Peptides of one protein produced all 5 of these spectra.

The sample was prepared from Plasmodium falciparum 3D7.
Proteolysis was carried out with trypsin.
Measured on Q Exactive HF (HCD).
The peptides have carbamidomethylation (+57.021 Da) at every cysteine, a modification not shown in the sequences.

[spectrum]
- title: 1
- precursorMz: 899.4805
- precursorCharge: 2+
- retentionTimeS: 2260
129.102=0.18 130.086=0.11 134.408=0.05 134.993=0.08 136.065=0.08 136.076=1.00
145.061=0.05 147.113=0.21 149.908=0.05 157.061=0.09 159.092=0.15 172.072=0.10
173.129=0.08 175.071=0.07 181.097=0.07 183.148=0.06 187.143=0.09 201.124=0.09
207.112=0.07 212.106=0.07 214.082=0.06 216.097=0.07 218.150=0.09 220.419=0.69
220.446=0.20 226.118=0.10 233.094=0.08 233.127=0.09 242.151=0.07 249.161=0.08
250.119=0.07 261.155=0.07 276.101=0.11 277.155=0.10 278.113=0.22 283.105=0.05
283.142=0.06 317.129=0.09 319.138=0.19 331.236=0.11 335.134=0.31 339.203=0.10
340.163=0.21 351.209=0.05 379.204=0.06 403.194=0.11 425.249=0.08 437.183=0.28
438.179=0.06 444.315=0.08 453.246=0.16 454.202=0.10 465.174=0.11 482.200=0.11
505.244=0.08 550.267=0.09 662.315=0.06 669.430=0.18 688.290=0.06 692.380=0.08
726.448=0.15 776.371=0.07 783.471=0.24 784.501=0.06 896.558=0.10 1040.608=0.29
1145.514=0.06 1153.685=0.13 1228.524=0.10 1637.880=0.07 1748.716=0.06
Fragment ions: {"y1-H2O": 129.102, "y1-NH3": 130.086, "immonium Y": 136.076, "int(GS)": 145.061, "y1": 147.113, "int(NG)": 172.072, "y2-NH3": 201.124, "y2": 218.150, "int(PGA)": 226.118, "int(GAI)": 242.151, "int(YL-CO)": 249.161, "a2": 250.119, "int(YL)": 277.155, "b2": 278.113, "int(GPGA)": 283.142, "int(NGF)": 319.138, "y3": 331.236, "b3": 335.134, "int(PGAI)": 339.203, "y4": 444.315, "b4-NH3": 465.174, "b4": 482.200, "y7": 669.430, "y8": 726.448, "y9": 783.471, "y10": 896.558, "y12": 1040.608, "y13": 1153.685}
Interpretation: YNGFYLGSIGGPGAILAK (very strong, 99%)

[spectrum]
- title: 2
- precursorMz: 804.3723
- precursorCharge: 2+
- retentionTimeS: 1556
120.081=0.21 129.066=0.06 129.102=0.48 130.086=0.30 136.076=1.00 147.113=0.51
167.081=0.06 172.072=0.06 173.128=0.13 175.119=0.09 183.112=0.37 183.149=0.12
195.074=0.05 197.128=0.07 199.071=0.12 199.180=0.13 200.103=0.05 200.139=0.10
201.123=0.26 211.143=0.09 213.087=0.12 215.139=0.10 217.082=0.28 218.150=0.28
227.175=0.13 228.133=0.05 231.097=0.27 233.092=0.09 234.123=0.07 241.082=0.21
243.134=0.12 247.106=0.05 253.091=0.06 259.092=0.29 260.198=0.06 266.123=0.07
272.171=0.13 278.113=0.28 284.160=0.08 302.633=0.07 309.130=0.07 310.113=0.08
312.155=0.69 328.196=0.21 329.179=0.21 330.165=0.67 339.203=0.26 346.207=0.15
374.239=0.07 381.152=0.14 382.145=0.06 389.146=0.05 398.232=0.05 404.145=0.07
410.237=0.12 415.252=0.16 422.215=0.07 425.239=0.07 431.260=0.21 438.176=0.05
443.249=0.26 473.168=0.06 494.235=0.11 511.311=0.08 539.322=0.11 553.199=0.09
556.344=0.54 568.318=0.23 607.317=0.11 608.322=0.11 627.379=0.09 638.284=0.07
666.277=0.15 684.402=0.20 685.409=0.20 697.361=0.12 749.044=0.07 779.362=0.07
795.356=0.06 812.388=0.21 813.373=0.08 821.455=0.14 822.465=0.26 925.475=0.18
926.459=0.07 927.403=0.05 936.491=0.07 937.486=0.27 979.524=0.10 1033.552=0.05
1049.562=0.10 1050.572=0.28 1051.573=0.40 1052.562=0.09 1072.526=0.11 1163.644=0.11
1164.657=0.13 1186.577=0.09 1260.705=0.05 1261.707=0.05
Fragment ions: {"immonium F": 120.081, "y1-H2O": 129.102, "y1-NH3": 130.086, "immonium Y": 136.076, "y1": 147.113, "a2": 231.097, "b2-H2O": 241.082, "b2": 259.092, "y2": 260.198, "int(HGN)": 309.130, "y3": 374.239, "b3-H2O": 404.145, "int(HGNI)": 422.215, "y4": 431.260, "y5": 568.318, "y6": 697.361, "precursor-H2O++": 795.356, "y7": 812.388, "y8": 925.475, "y10": 1186.577}
Interpretation: EEYNFLDEHGNIK (very strong, 99%)

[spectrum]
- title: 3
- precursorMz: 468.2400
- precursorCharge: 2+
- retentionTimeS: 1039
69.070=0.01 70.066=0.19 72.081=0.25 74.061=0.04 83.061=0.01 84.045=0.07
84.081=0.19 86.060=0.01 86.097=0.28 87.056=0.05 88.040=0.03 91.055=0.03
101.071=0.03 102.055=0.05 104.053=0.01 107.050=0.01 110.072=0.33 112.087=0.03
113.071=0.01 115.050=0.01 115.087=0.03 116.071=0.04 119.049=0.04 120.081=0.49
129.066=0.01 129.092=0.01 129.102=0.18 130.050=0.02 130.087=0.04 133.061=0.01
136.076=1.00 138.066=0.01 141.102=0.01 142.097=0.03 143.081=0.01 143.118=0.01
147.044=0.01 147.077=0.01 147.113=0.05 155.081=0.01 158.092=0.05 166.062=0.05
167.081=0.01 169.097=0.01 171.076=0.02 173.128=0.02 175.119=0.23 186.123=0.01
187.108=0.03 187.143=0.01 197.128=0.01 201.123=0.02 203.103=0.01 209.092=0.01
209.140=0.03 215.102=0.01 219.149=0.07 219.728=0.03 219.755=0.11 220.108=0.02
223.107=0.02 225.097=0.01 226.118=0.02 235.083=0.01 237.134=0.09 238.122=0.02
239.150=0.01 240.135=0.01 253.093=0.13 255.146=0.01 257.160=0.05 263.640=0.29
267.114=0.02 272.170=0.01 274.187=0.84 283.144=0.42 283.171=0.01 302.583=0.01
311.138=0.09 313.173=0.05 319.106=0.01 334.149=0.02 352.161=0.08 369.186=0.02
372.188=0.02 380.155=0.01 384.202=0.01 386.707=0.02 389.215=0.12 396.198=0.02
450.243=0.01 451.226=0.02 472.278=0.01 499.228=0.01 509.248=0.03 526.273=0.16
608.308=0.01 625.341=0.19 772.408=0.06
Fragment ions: {"immonium V": 72.081, "immonium D": 88.040, "immonium H": 110.072, "immonium R-NH3": 112.087, "immonium F": 120.081, "immonium Y": 136.076, "y1-NH3": 158.092, "y1": 175.119, "int(DV-CO)": 187.108, "int(VH-CO)": 209.140, "int(DV)": 215.102, "int(HD-CO)": 225.097, "int(VH)": 237.134, "int(HD)": 253.093, "y2-NH3": 257.160, "y4++": 263.640, "y2": 274.187, "a2": 283.144, "b2": 311.138, "y5++": 313.173, "int(VHD)": 352.161, "y3-NH3": 372.188, "int(FVH)": 384.202, "y6++": 386.707, "y3": 389.215, "int(VHDV)": 451.226, "int(FVHD)": 499.228, "y4-NH3": 509.248, "y4": 526.273, "y5-NH3": 608.308, "y5": 625.341, "y6": 772.408}
Interpretation: YFVHDVR (very strong, 99%)

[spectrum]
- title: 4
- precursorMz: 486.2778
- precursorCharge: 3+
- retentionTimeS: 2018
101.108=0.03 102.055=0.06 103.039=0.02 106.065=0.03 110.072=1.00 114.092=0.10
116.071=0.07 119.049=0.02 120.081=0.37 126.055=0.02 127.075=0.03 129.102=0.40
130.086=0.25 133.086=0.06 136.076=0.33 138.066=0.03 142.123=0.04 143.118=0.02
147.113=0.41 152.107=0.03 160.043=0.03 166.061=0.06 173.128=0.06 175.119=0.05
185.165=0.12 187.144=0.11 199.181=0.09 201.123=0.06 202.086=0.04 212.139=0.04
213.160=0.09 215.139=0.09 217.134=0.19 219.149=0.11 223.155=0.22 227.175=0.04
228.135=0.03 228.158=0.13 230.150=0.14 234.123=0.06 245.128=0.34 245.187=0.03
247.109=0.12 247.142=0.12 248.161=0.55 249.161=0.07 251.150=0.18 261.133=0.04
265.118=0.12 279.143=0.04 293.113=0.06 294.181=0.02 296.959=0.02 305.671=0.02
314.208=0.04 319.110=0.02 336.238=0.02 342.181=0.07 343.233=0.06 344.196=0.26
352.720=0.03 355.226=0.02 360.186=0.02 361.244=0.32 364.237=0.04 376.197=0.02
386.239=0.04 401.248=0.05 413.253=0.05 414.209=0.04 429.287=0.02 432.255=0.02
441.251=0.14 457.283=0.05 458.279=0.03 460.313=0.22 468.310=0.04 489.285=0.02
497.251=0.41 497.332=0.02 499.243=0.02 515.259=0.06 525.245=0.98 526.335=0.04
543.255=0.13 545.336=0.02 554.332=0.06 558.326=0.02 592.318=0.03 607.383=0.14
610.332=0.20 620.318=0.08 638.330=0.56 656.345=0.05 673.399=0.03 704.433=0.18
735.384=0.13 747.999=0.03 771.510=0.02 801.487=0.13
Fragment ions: {"immonium K": 101.108, "a1": 102.055, "immonium H": 110.072, "y2-NH3++": 116.071, "immonium F": 120.081, "y1-H2O": 129.102, "y1-NH3": 130.086, "immonium Y": 136.076, "y1": 147.113, "int(VL-CO)": 185.165, "int(LT-CO)": 187.144, "int(VL)": 213.160, "int(LT)": 215.139, "int(PF-CO)": 217.134, "int(FV-CO)": 219.149, "int(IH-CO)": 223.155, "y2-H2O": 230.150, "int(PF)": 245.128, "int(FV)": 247.142, "y2": 248.161, "int(IH)": 251.150, "a2": 265.118, "b2": 293.113, "int(VLT)": 314.208, "int(PPF)": 342.181, "y3-H2O": 343.233, "int(PFV)": 344.196, "y6++": 352.720, "y3": 361.244, "int(IHI)": 364.237, "y7++": 401.248, "int(PPFV)": 441.251, "int(PFVL)": 457.283, "y4": 460.313, "a4": 515.259, "b4-H2O": 525.245, "b4": 543.255, "int(PPFVL)": 554.332, "int(PFVLT)": 558.326, "y5": 607.383, "b5-H2O": 638.330, "b5": 656.345, "y6": 704.433, "b6-H2O": 735.384, "y7": 801.487}
Interpretation: EYIHIPPFVLTK (very strong, 99%)

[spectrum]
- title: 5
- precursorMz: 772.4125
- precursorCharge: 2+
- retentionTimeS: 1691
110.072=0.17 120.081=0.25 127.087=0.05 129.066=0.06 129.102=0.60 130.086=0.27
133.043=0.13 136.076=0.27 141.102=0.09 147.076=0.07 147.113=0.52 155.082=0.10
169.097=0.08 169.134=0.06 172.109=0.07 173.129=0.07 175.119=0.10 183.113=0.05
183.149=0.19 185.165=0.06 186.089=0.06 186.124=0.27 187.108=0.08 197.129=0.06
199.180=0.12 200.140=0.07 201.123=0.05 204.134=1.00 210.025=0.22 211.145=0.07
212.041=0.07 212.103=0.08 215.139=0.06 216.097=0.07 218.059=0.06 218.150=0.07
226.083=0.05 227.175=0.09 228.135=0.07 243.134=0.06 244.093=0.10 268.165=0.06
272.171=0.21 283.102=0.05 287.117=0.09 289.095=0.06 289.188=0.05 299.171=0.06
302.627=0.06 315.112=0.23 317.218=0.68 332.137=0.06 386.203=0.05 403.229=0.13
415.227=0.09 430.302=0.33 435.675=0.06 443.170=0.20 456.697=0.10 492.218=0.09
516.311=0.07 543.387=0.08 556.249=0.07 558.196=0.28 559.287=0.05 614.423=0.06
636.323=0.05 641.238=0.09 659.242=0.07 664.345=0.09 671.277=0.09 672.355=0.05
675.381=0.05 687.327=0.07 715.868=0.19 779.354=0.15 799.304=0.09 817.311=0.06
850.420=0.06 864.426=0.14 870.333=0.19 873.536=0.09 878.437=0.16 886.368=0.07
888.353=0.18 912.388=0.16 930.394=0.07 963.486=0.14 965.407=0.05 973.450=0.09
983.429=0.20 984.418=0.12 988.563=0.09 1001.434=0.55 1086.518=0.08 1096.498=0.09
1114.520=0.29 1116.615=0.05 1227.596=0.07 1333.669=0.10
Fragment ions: {"int(PG-CO)": 127.087, "y1-H2O": 129.102, "y1-NH3": 130.086, "immonium C(cam)": 133.043, "y1": 147.113, "int(PG)": 155.082, "a2": 183.149, "y2-H2O": 186.124, "y2-NH3": 187.108, "int(II-CO)": 199.180, "y2": 204.134, "b2": 211.145, "int(QD-CO)": 216.097, "int(GC)": 218.059, "int(II)": 227.175, "int(QD)": 244.093, "b3": 268.165, "int(CQ)": 289.095, "int(PGC)": 315.112, "y3": 317.218, "y4": 430.302, "int(PGCQ)": 443.170, "y5": 543.387, "b5": 556.249, "int(PGCQD)": 558.196, "y6": 614.423, "int(PGCQDT)": 659.242, "b6": 671.277, "y14++": 715.868, "y9": 873.536, "b9-H2O": 912.388, "b9": 930.394, "b10-H2O": 983.429, "b10-NH3": 984.418, "y10": 988.563, "b10": 1001.434, "a11": 1086.518, "b11-H2O": 1096.498, "b11": 1114.520, "y11": 1116.615, "b12": 1227.596, "y13": 1333.669}
Interpretation: LPGCQDTGTAIILGK (very strong, 99%)

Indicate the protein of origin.
Fumarate hydratase (PF3D7_0927300, Q8I2N6).

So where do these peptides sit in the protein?
EEYNFLDEHGNIK (91-103), EYIHIPPFVLTK (121-132), LPGCQDTGTAIILGK (185-199), YFVHDVR (431-437), YNGFYLGSIGGPGAILAK (617-634).

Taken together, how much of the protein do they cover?
Residue count: 65 covered of 681 total (10%).